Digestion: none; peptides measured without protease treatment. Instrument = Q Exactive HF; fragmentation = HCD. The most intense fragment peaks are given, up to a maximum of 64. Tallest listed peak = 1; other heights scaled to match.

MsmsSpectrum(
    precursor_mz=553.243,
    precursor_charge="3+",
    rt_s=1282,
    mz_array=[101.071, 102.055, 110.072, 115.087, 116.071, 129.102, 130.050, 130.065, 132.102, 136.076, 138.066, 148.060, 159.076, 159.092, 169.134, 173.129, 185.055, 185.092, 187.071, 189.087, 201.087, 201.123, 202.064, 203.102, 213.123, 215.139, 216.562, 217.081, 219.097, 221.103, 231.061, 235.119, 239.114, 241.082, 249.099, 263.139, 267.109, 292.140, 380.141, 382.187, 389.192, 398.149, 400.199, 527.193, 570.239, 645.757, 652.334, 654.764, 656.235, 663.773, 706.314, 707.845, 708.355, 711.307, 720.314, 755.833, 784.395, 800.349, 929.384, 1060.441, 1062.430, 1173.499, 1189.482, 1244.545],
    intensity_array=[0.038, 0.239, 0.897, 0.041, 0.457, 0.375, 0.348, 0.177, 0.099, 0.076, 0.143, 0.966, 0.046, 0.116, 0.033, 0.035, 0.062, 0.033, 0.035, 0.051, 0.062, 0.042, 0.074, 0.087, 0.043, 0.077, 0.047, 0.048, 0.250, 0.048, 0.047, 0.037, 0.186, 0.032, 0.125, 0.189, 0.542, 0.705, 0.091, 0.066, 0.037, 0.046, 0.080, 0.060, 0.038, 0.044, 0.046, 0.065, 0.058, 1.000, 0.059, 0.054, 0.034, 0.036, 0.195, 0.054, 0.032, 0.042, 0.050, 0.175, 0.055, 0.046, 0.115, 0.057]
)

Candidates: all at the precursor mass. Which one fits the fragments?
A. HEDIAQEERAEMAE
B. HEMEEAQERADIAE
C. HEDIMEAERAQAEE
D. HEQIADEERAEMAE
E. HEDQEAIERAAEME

B. b and y ions matched: 6 for A, 9 for B, 3 for C, 6 for D and 4 for E.

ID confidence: 98%
Interpreted peaks: 148.06 (y1) | 219.10 (y2) | 267.11 (b2) | 398.15 (b3) | 527.19 (b4) | 656.24 (b5) | 663.77 (b11^2) | 720.31 (b12^2) | 755.83 (b13^2) | 130.05 (y1-H2O) | 201.09 (y2-H2O) | 249.10 (b2-H2O) | 380.14 (b3-H2O) | 654.76 (b11-H2O^2) | 711.31 (b12-H2O^2) | 239.11 (a2) | 159.08 (int. AD-CO) | 187.07 (int. AD) | 101.07 (immonium Q) | 102.06 (immonium E) | 110.07 (immonium H)